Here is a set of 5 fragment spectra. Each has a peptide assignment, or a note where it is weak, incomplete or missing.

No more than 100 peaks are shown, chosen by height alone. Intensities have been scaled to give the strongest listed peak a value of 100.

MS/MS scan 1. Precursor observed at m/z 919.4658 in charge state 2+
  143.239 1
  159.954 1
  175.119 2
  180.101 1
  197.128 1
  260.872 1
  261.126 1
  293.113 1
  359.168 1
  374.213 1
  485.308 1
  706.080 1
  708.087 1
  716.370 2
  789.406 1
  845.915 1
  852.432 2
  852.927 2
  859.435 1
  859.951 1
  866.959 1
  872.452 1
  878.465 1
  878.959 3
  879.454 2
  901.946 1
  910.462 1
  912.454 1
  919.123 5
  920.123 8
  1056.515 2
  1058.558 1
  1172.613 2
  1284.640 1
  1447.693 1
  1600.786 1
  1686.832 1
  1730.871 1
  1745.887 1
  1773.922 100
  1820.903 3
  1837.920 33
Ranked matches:
* LM[Oxidation]IYEVSNRPSGVSNR (0.90)
What each peak is: 175.119: y(1), 197.128: b(2)-CH4SO, 261.126: b(2), 359.168: y(3)-NH3, 374.213: b(3), 716.370: y(7), 789.406: y(14)²⁺, 910.462: precursor-H2O²⁺, 1056.515: y(10)-NH3, 1058.558: b(9)-CH4SO, 1172.613: y(11), 1284.640: y(12)-NH3, 1447.693: y(13)-NH3, 1837.920: precursor

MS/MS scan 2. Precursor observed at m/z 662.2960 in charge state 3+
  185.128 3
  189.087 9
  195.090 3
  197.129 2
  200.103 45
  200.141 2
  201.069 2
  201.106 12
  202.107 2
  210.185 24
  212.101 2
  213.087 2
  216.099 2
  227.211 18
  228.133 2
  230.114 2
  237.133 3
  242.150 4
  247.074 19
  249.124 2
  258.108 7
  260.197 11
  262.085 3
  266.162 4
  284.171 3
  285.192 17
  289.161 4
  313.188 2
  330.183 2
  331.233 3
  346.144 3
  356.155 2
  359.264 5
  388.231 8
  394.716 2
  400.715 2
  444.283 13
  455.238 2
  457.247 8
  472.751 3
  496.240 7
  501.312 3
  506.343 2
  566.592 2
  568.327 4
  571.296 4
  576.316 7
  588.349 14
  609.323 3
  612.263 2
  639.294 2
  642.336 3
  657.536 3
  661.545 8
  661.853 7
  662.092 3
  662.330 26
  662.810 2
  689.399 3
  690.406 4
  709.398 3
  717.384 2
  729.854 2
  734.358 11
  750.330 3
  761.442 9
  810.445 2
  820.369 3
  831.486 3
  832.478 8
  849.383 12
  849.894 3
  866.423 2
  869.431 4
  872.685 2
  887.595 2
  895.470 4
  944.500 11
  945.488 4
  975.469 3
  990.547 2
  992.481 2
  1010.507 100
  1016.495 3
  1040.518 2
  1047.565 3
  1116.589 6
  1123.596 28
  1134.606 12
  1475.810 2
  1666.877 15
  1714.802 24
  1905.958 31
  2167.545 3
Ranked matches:
* MDVFSQNM[Oxidation]FC[Carbamidomethyl]AGHPSLK (0.90)
What each peak is: 247.074: b(2), 260.197: y(2), 346.144: b(3), 444.283: y(4), 639.294: y(11)²⁺, 709.398: y(7), 820.369: y(14)²⁺, 869.431: y(8), 1016.495: y(9)

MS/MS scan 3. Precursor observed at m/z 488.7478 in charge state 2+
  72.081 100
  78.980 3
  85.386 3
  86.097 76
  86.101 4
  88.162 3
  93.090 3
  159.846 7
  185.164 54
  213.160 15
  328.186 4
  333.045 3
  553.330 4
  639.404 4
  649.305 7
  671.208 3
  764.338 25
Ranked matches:
* VLDLSC[Carbamidomethyl]NR (0.80)
* something else (0.20)
What each peak is: 72.081: immonium V, 86.097: immonium L/I, 185.164: a(2), 213.160: b(2), 328.186: b(3), 649.305: y(5), 764.338: y(6)

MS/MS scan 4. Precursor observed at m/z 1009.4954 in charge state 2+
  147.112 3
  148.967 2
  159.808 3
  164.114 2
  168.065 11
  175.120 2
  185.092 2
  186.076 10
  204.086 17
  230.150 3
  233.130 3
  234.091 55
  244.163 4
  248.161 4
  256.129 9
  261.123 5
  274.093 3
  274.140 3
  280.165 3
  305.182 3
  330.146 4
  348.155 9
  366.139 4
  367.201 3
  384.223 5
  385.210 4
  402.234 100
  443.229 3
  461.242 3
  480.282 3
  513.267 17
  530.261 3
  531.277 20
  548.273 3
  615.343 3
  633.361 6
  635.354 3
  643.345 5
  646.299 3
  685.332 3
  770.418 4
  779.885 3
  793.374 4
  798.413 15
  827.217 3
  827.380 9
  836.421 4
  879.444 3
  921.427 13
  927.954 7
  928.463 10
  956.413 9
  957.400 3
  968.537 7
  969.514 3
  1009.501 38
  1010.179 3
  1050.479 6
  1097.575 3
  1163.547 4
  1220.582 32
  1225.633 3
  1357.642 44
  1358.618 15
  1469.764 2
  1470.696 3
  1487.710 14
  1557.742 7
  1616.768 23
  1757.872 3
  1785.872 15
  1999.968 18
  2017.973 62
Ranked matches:
* YPSLSIHGIEGAFDEPGTK (0.99)
What each peak is: 147.112: y(1), 185.092: internal PS, 230.150: y(2)-H2O, 233.130: a(2), 248.161: y(2), 256.129: internal PGT, 261.123: b(2), 305.182: y(3), 330.146: b(3)-H2O, 348.155: b(3), 384.223: y(4)-H2O, 385.210: y(4)-NH3, 402.234: y(4), 443.229: b(4)-H2O, 461.242: b(4), 513.267: y(5)-H2O, 530.261: b(5)-H2O, 531.277: y(5), 548.273: b(5), 635.354: internal PSLSIH, 643.345: b(6)-H2O, 646.299: y(6), 770.418: a(7), 793.374: y(7), 798.413: b(7), 879.444: y(17)²⁺, 921.427: y(9), 927.954: y(18)²⁺, 928.463: y(18)²⁺ 13C, 968.537: b(9), 1009.501: precursor²⁺, 1050.479: y(10), 1097.575: b(10), 1163.547: y(11), 1220.582: y(12), 1225.633: b(12), 1357.642: y(13), 1470.696: y(14), 1487.710: b(14), 1557.742: y(15), 1616.768: b(15), 1757.872: y(17)

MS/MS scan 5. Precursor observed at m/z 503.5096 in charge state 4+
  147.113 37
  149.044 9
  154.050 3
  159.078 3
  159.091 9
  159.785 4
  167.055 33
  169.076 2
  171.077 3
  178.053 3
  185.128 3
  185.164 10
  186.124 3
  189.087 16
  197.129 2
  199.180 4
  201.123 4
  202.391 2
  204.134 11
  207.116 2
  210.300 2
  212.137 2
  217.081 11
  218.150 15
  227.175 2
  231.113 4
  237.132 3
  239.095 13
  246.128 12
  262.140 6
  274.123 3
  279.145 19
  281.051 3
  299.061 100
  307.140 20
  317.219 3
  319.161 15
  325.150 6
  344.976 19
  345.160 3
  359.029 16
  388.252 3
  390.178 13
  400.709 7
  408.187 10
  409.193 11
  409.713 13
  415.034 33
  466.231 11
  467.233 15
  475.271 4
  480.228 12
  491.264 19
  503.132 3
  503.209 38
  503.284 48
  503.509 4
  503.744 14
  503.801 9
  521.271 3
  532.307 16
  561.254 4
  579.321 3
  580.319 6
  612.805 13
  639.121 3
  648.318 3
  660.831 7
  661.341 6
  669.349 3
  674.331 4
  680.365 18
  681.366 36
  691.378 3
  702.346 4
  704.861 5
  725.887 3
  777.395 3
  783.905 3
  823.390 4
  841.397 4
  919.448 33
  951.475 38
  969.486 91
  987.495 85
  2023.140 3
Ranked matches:
* SETKDLLFRDDTVC[Carbamidomethyl]LAK (0.90)
What each peak is: 147.113: y(1), 189.087: a(2), 201.123: y(2)-NH3, 217.081: b(2), 218.150: y(2), 491.264: y(4), 503.509: precursor⁴⁺, 561.254: b(5), 612.805: y(10)²⁺, 660.831: b(11)²⁺, 669.349: y(11)²⁺, 674.331: b(6), 691.378: y(6), 702.346: b(12)-H2O²⁺, 725.887: y(12)²⁺

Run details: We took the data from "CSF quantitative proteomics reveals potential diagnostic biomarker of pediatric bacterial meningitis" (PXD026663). The specimen is from Homo sapiens. Protease: trypsin. Recorded on Q Exactive. Where isotope peaks gave a fragment's charge, it was converted to its singly charged m/z.